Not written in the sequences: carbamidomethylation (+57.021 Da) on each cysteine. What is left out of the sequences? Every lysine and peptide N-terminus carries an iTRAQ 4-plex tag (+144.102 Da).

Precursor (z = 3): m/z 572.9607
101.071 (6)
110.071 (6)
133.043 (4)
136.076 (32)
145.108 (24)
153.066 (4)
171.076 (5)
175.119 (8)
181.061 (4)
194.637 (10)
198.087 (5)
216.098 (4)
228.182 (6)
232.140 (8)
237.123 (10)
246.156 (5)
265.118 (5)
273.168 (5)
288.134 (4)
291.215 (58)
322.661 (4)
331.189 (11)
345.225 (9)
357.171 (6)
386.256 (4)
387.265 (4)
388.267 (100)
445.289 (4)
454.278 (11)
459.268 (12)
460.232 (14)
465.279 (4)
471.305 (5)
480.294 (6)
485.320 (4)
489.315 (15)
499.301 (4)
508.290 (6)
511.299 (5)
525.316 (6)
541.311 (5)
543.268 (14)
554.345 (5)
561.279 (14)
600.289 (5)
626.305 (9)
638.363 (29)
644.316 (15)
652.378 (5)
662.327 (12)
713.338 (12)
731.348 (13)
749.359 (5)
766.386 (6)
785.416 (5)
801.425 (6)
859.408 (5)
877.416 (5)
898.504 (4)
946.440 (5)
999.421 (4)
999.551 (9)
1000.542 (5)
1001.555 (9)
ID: WETTSQSTYTPK
Conf.: 99%
Other candidates: -
Mods: only the fixed ones
Precursor mass error: -0.4 ppm
Share of listed intensity explained: 60%
Backbone bonds with an ion: 10 of 11
Source protein: Luteinizing hormone beta (Lhb, A0A571BEL8)
Protein's organism: Mus musculus
Order not fixed by the main ion series: S7-T8
Peaks accounted for: 101.071 = immonium Q; 136.076 = immonium Y; 145.108 = cleaved tag; 194.637 = y2^2; 198.087 = int(SQ-18); 216.098 = int(SQ); 237.123 = int(TY-28); 265.118 = int(TY); 291.215 = y1; 331.189 = b1; 388.267 = y2; 460.232 = b2; 471.305 = y3-18; 489.315 = y3; 543.268 = b3-18; 561.279 = b3; 644.316 = b4-18; 652.378 = y4; 662.327 = b4; 731.348 = b5-18; 749.359 = b5; 859.408 = b6-18; 877.416 = b6; 946.440 = b7-18

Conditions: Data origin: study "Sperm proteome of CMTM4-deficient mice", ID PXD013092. The sample was sourced from Mus musculus. Proteolysis was carried out with trypsin. Acquisition was done on Q Exactive.